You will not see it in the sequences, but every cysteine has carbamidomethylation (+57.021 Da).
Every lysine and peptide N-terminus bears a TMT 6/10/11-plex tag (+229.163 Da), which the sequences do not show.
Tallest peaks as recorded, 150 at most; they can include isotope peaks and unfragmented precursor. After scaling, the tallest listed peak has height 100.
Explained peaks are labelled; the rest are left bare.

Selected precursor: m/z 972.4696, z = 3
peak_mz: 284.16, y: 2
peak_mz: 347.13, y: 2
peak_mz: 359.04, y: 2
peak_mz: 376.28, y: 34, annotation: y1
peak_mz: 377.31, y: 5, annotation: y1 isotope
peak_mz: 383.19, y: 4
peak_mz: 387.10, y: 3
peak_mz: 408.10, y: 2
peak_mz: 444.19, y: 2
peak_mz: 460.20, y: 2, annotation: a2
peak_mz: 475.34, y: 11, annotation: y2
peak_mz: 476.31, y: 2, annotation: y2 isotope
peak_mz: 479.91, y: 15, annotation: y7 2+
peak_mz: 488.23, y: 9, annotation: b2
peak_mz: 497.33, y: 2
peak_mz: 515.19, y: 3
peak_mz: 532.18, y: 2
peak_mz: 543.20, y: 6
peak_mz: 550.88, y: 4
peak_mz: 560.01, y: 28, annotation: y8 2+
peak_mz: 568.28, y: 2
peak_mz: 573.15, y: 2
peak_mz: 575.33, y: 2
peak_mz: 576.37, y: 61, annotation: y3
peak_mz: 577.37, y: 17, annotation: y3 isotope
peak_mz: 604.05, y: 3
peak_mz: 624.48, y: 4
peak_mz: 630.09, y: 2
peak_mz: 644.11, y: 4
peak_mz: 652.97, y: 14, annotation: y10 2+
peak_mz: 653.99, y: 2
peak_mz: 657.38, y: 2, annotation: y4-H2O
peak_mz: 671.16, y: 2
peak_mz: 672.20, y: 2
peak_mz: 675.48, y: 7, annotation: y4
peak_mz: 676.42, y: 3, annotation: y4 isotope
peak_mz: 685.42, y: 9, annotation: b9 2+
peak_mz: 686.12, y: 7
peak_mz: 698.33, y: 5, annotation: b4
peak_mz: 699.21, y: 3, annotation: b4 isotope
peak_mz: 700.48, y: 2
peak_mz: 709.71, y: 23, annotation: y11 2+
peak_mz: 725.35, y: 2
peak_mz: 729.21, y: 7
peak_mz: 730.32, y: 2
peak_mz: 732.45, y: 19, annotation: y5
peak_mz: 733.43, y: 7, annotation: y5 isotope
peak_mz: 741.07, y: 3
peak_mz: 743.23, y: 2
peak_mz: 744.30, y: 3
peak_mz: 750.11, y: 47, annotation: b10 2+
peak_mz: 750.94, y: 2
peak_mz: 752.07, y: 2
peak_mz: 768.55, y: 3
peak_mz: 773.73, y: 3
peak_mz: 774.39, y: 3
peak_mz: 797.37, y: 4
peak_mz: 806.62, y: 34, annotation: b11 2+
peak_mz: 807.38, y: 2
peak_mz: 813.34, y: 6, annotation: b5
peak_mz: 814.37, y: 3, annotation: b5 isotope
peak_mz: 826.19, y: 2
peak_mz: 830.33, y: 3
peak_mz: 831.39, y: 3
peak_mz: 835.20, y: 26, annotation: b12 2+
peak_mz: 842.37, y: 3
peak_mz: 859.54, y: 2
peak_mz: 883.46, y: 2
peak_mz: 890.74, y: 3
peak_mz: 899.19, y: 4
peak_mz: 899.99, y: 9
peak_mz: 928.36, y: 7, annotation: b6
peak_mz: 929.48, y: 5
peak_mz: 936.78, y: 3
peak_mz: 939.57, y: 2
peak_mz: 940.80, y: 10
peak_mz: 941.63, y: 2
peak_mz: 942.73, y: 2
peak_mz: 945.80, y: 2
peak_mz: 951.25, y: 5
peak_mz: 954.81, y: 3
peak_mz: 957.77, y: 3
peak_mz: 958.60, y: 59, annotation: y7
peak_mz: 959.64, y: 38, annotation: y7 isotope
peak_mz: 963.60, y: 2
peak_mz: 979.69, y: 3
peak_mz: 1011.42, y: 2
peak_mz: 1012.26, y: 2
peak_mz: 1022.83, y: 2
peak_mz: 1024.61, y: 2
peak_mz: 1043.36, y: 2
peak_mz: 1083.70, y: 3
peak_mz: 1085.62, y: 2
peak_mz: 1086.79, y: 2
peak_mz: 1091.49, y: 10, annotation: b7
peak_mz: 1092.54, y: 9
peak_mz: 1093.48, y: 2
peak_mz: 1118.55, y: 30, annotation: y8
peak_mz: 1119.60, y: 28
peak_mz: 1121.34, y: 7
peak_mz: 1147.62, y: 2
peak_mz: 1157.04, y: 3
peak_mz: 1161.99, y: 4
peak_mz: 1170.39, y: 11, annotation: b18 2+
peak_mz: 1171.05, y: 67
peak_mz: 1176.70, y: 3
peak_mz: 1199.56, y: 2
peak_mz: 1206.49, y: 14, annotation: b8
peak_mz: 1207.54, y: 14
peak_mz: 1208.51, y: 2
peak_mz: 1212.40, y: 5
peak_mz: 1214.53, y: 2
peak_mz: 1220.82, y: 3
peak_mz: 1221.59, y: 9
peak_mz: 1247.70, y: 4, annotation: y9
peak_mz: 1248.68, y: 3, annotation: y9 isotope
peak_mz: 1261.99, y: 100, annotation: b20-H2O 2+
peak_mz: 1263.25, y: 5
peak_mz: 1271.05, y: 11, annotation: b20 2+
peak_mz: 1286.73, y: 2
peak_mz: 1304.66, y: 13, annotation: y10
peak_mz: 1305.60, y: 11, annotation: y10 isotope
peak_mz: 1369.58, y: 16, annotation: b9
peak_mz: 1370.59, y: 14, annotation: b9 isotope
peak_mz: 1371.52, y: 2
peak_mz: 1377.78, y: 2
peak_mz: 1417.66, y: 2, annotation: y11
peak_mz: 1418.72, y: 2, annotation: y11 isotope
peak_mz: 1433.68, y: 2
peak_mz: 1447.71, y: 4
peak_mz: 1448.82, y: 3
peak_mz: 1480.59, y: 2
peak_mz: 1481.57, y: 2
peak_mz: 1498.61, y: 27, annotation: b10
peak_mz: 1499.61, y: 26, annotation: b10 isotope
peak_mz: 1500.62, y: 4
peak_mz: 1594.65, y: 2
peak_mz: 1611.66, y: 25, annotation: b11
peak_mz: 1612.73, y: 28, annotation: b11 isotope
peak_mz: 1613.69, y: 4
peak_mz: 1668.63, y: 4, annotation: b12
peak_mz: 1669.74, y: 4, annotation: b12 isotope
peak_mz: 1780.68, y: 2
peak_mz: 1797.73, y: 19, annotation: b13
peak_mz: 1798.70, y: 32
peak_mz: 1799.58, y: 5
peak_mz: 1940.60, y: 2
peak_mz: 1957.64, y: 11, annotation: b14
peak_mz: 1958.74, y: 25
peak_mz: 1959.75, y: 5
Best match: EEPLDDYDYELGECPEGVTVK
Assignment confidence: 0.99
Modified residues: only the fixed ones | Theoretical neutral mass: 2914.3836 Da | Mass error: +1.2 ppm | Matched intensity: 66% | Backbone bonds with an ion: 17 of 20 | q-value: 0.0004 | Protein: MAX gene-associated protein (MGA, Q8IWI9) | Residues: 383-403 | Taxon: Homo sapiens | Stretches of unproven order: E1-E2, P3-L4, P15-E16

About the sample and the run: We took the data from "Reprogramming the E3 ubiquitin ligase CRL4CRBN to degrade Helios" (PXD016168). This sample is of Homo sapiens origin. Conditions of this sample: run type: fraction series; strain: Jurkat; material: cells; health: T-cell acute lymphoblastic leukemia cell line; time: 4 hours; tmt channels: vehicle (DMSO) x3, ALV1 1 µM, ALV2 1 µM; fraction: 2. Proteolysis was carried out with trypsin. Spectra were recorded on Orbitrap Fusion Lumos using CID fragmentation. MS2 resolution: low (0.5 m/z tolerance).